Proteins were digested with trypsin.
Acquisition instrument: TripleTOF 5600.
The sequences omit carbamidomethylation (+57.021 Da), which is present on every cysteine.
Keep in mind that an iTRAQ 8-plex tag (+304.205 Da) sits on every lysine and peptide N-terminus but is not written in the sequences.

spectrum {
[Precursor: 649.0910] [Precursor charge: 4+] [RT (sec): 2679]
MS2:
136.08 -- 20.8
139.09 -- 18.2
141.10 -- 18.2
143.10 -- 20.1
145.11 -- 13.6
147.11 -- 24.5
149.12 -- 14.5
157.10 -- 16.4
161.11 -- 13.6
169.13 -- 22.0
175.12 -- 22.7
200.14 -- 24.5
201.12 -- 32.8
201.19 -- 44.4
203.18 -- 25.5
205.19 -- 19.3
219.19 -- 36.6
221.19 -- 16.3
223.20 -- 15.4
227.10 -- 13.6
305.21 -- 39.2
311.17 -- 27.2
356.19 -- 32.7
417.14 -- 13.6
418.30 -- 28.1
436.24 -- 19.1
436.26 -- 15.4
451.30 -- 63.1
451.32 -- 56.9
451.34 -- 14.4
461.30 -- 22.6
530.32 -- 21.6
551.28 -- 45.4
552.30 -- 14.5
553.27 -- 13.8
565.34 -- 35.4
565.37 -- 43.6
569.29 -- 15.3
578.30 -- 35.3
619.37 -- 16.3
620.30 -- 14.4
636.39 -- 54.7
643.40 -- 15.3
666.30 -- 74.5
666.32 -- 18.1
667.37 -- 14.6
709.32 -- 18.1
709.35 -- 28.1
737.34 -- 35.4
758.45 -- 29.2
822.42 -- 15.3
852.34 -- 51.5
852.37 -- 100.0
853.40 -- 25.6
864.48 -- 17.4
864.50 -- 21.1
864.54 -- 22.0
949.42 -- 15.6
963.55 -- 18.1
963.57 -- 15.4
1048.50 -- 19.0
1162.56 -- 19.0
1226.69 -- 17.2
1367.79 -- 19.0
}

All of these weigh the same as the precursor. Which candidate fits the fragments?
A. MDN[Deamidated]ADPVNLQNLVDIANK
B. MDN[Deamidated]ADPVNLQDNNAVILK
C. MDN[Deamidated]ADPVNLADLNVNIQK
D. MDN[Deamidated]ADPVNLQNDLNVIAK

A, namely MDN[Deamidated]ADPVNLQNLVDIANK.

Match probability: 0.99
Interpreted peaks: {"451.32": "y1", "565.37": "y2", "636.39": "y3", "864.50": "y5", "963.57": "y6", "436.24": "b1", "551.28": "b2", "666.30": "b3", "737.34": "b4", "852.37": "b5", "949.42": "b6", "1048.50": "b7", "619.37": "y3-NH3", "530.32": "y7-NH3++", "311.17": "PVN internal", "356.19": "NLQ internal", "305.21": "tag ion"}